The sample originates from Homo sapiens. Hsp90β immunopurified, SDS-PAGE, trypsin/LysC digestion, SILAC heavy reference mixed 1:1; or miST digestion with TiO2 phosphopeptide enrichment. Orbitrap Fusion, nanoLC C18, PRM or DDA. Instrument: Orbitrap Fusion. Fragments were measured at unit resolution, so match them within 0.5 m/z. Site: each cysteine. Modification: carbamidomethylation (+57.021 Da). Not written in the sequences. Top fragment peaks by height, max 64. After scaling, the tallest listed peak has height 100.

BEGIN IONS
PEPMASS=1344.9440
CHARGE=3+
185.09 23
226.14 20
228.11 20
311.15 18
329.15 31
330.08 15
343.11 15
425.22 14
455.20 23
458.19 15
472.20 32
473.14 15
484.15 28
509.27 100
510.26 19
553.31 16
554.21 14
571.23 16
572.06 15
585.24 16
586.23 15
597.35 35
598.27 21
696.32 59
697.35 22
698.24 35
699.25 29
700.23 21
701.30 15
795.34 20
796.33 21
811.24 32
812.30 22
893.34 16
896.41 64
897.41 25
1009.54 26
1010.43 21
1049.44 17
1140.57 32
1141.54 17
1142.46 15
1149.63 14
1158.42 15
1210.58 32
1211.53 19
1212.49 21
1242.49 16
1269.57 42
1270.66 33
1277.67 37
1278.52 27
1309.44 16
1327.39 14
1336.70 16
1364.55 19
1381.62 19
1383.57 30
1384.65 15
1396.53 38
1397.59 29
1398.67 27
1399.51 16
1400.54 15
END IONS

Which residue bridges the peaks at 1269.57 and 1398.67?
The spacing comes out at 129.10. That corresponds to glutamate (E), residue mass 129.04.

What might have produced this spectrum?
1. LNTLEPLEDQDLPMNELDES[Phospho]EEEEMITVVLEEAK[Label:13C(6)15N(2)] (very strong)

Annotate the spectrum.
226.14: y2
484.15: y4
597.35: y5
696.32: y6
795.34: y7
896.41: y8
1009.54: y9
1140.57: y10
1269.57: y11
1398.67: y12
1212.49: y20++
1383.57: y23++
228.11: b2
329.15: b3
571.23: b5
1381.62: b12
311.15: b3-H2O
425.22: b4-NH3
553.31: b5-H2O
893.34: b8-NH3
1364.55: b12-NH3
1277.67: y22-H3PO4++ or y21++
697.35: y6 13C
897.41: y8 13C
1010.43: y9 13C
1141.54: y10 13C
1270.66: y11 13C
1399.51: y12 13C